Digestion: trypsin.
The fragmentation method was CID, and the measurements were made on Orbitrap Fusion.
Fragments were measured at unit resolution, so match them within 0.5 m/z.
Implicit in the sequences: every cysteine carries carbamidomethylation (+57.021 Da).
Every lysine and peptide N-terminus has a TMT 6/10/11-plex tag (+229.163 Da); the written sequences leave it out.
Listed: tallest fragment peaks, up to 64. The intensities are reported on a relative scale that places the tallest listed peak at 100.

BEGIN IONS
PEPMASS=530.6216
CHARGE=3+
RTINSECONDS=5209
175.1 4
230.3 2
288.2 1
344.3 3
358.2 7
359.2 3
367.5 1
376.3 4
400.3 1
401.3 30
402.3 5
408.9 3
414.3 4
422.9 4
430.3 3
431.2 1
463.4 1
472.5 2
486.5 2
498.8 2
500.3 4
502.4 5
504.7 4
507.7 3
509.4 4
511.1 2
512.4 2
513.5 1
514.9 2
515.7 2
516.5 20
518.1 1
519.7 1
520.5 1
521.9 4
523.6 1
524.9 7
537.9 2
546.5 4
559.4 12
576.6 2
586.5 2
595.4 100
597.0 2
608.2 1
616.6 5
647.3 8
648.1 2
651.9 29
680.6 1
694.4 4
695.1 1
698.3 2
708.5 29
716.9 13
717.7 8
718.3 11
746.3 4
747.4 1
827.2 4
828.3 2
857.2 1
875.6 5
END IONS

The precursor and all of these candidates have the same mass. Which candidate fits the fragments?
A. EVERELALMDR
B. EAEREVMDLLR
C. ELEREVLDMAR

Answer: B

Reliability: confident
Ion assignments: 175.1 is y1 | 358.2 is b4 2+ | 401.3 is y3 | 422.9 is b5 2+ | 430.3 is b2 | 431.2 is b2 M+1 | 472.5 is b6 2+ | 516.5 is y8 2+ or y4 | 559.4 is b3 | 595.4 is b8 2+ | 616.6 is y10 2+ | 647.3 is y5 | 648.1 is y5 M+1 | 651.9 is b9 2+ | 708.5 is b10 2+ | 746.3 is y6 | 747.4 is y6 M+1 | 875.6 is y7